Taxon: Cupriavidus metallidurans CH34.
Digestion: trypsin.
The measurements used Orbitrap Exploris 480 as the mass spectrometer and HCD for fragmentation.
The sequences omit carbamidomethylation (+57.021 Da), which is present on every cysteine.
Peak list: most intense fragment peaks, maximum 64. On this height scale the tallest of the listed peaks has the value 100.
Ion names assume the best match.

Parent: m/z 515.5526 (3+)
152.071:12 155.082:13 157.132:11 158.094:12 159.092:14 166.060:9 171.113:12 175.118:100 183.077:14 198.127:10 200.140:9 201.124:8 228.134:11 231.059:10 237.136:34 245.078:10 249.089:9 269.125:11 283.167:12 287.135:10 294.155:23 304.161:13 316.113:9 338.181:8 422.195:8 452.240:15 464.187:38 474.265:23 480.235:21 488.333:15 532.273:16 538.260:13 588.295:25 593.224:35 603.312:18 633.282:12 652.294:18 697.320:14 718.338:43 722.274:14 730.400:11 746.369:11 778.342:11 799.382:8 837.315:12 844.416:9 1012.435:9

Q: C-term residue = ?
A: Arginine, symbol R.

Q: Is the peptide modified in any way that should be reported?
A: Negative.

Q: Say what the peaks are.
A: 175.118: y1 +R, 304.161: y2 +E, 464.187: y3 +C, 722.274: y5 +EE, 237.136: b2 +VH, 294.155: b3 +G, 480.235: b4 +W, 158.094: y1-NH3, 287.135: y2-NH3, 452.240: a4, 231.059: internal DD, 245.078: internal DE, 159.092: imm. W

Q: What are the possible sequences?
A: VHGWIDDEECER
P(correct): 0.99

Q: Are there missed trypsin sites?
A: No, none.

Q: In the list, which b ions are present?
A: b2, b3 and b4.

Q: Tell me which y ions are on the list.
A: y1, y2, y3 and y5.